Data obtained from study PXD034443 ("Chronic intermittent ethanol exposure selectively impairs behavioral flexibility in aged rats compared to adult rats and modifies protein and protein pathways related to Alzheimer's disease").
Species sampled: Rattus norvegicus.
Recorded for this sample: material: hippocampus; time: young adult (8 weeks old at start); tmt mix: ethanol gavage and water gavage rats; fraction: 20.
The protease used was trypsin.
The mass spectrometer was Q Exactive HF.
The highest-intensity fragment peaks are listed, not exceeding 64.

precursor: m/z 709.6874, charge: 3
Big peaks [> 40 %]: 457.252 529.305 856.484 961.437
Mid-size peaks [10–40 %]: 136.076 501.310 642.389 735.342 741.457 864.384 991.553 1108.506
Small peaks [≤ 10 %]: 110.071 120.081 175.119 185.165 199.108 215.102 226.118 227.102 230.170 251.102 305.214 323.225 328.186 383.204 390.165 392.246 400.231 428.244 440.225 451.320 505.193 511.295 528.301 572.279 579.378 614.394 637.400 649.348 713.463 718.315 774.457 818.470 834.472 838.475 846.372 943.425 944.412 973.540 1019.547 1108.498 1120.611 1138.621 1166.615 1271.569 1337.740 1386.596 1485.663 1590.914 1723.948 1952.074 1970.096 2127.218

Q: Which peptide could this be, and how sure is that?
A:
#1 [TMTpro]-SHLVDYFPEYDGPQR [99%]

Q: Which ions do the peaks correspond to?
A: 856.484 is b5; 961.437 is y8; 529.305 is b2; 457.252 is y4; 642.389 is b3; 501.310 is a2; 735.342 is y6; 741.457 is b4; 991.553 is a6; 864.384 is y7; 136.076 is imm. Y; 1108.506 is y9; 1019.547 is b6; 110.071 is imm. H; 1386.596 is y11; 614.394 is a3; 120.081 is imm. F; 392.246 is b1; 1271.569 is y10; 227.102 is PE internal; 511.295 is b2-H2O; 175.119 is y1; 713.463 is a4; 572.279 is y5; 199.108 is PE-CO internal; 440.225 is y4-NH3; 944.412 is y8-NH3; 1485.663 is y12; 1166.615 is b7; 1138.621 is a7; 505.193 is PEYD internal; 305.214 is intact tag; 846.372 is y7-H2O; 328.186 is LVD internal; 383.204 is y3-NH3; 943.425 is y8-H2O; 400.231 is y3; 718.315 is y6-NH3; 838.475 is b5-H2O; 390.165 is PEY internal; 226.118 is PQ internal; 215.102 is VD internal

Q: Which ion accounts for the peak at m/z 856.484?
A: What appears at m/z 856.484 is b5, namely the first 5 residues (SHLVD), charge 1+.